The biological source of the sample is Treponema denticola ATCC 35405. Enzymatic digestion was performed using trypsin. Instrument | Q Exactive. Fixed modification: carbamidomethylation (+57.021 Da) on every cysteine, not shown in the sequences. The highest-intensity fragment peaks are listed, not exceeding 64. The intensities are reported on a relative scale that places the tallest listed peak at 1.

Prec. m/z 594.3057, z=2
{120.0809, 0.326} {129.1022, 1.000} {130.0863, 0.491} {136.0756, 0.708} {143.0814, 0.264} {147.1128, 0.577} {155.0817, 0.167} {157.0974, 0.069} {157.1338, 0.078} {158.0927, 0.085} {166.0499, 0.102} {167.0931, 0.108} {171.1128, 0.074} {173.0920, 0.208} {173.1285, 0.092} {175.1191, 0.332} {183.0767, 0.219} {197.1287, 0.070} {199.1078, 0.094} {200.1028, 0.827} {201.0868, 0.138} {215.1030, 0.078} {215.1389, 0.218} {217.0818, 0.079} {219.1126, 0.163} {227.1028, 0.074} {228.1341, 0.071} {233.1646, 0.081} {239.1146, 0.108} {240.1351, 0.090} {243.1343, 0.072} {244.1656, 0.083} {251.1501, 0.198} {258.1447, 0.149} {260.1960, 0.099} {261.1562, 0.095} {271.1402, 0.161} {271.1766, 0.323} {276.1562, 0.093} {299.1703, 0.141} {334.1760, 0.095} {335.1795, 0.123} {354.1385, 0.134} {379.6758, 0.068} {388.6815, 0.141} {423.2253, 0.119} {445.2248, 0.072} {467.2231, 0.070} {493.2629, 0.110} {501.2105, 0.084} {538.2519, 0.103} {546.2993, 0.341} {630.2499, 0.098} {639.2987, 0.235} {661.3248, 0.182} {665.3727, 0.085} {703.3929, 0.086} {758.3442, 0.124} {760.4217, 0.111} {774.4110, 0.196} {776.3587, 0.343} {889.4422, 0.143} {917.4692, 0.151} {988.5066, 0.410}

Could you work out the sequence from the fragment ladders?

The uncharged mass of the precursor at m/z 594.3057 (2+) is 1186.597 Da.

y series, read from the C-terminus, starting from water plus a proton (19.018):
y1 147.1128: +128.0950 = K
y2 276.1562: +129.0434 = E
y3 423.2253: +147.0691 = F
y4 538.2519: +115.0266 = D
y5 639.2987: +101.0468 = T
y6 776.3587: +137.0600 = H
y7 889.4422: +113.0835 = L/I
y8 988.5066: +99.0644 = V
The gap from the last y ion to the whole peptide (MH+) is 199.10, which corresponds to perhaps A + Q (order unknown)

b series, reading in from the N-terminus, initial value a proton (1.007):
b2 143.0814: +142.0741 = a mass that would fit A + A
b3 200.1028: +57.0214 = G
b4 299.1703: +99.0675 = V

Putting the steps together: (142.0741 Da)GVLHTDFEK. This is not a full sequence. L = Leu or Ile.

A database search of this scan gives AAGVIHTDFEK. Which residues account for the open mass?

AA weighs 142.074, for the gap of 142.0741.
Peptide mass: 1186.598 Da (calculated).

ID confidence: 99%
Ion assignments:
120.0809,imm. F
129.1022,y1-H2O
130.0863,y1-NH3
143.0814,b2
147.1128,y1
200.1028,b3
228.1341,AGV internal
258.1447,y2-H2O
271.1766,a4
276.1562,y2
299.1703,b4
354.1385,HTD internal
379.6758,y6-H2O++
388.6815,y6++
423.2253,y3
445.2248,y7++
467.2231,IHTD internal
501.2105,HTDF internal
538.2519,y4
639.2987,y5
758.3442,y6-H2O
776.3587,y6
889.4422,y7
988.5066,y8